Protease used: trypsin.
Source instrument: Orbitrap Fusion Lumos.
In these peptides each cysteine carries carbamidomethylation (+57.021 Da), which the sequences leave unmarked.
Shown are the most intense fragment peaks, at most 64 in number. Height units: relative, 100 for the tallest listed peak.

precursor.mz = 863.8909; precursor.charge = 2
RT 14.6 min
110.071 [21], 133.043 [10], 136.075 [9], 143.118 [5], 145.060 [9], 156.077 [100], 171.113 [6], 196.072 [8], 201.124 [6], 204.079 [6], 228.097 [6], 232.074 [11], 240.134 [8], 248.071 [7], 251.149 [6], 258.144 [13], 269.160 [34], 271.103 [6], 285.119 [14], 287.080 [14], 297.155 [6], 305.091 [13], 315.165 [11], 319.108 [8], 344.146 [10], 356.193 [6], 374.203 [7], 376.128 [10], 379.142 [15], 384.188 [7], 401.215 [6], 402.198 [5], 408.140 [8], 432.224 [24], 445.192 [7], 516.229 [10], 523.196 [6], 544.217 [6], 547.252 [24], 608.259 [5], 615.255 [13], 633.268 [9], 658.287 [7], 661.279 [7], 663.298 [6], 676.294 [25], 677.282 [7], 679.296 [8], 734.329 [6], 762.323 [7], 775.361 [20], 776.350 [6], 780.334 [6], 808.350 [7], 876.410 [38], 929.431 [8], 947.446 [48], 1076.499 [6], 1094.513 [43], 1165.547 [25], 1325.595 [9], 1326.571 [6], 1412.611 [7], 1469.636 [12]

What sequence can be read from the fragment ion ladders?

The neutral mass calculated from the precursor m/z 863.8909 and charge 2+ is 1725.767 Da.

Here is the y series, read from the C-terminus and starting from water plus a proton (19.018):
y1 156.077: +137.059 = H
y2 269.160: +113.083 = L/I
y3 432.224: +163.064 = Y
y4 547.252: +115.028 = D
y5 676.294: +129.042 = E
y6 775.361: +99.067 = V
y7 876.410: +101.049 = T
y8 947.446: +71.036 = A
y9 1094.513: +147.067 = F
y10 1165.547: +71.034 = A
y12 1412.611: +247.064 = a gap (could be C(+57.02) + S, in either order)
y13 1469.636: +57.025 = G
Last y ion to whole peptide (MH+): 257.14 = a gap (could be E + K, or R + T, in either order)

b series read N-terminus first; origin at a proton (1.007):
b2 145.060: +144.053 = a gap (could be G + S, in either order)
b3 258.144: +113.084 = L/I
b4 315.165: +57.021 = G
b5 402.198: +87.033 = S
b7 633.268: +231.070 = a gap (could be A + C(+57.02), in either order)
b8 780.334: +147.066 = F

Between the cleavages of b 402.198 and y 1165.547, by the precursor mass: 160.04 = C(+57.02)

That gives <gap 144.053>LGSCAFATVEDYLH; these steps do not settle the rest. Leu and Ile weigh the same, so both are written L.

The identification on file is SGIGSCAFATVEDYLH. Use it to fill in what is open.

Gap 144.053 -> SG (144.053)
Peptide mass: 1725.767 Da (calculated).

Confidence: confident, 99%
Ion assignments:
156.077	y1
947.446	y8
1094.513	y9
876.410	y7
269.160	y2
1165.547	y10
676.294	y5
432.224	y3
547.252	y4
110.071	imm. H
775.361	y6
379.142	int. CAF
287.080	int. GSC-H2O
258.144	b3
615.255	b7-H2O
305.091	int. GSC
1469.636	y13
315.165	b4
232.074	int. CA
376.128	int. GSCA
133.043	imm. C(cam)
344.146	int. VED
136.075	imm. Y
633.268	b7
145.060	b2
240.134	b3-H2O
929.431	y8-H2O
408.140	int. EDY
319.108	int. SCA
374.203	a5
248.071	int. SC
384.188	b5-H2O
762.323	b8-H2O
1412.611	y12
658.287	y5-H2O
445.192	int. TVED
780.334	b8
204.079	int. CA-CO
544.217	b6-H2O
171.113	int. GI
1076.499	y9-H2O
297.155	b4-H2O
663.298	y11++
251.149	y2-H2O
201.124	int. TV
402.198	b5
143.118	int. GI-CO